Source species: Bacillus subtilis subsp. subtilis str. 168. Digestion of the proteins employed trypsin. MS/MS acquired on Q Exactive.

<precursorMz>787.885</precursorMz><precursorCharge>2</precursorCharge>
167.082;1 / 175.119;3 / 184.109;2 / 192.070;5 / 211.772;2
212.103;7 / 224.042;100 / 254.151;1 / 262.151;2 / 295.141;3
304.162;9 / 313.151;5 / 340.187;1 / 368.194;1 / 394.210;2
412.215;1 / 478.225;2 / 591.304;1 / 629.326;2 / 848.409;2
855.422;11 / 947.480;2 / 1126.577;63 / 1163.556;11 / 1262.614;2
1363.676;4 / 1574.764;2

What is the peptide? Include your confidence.
PNTVSEVQELSESR 99%

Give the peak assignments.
[(1163.56, "y10"), (855.42, "b8"), (212.10, "b2"), (313.15, "b3"), (1363.68, "y12"), (295.14, "b3-H2O"), (175.12, "y1"), (1574.76, "precursor"), (947.48, "y8"), (1262.61, "y11"), (848.41, "y7"), (394.21, "b4-H2O"), (262.15, "y2"), (184.11, "a2"), (478.23, "y4"), (412.22, "b4"), (591.30, "y5")]

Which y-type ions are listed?
y1, y2, y4, y5, y7, y8, y10, y11 and y12.

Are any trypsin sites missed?
There are none.

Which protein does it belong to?
2-oxoglutarate dehydrogenase E1 component (odhA, P23129), residues 792 to 805.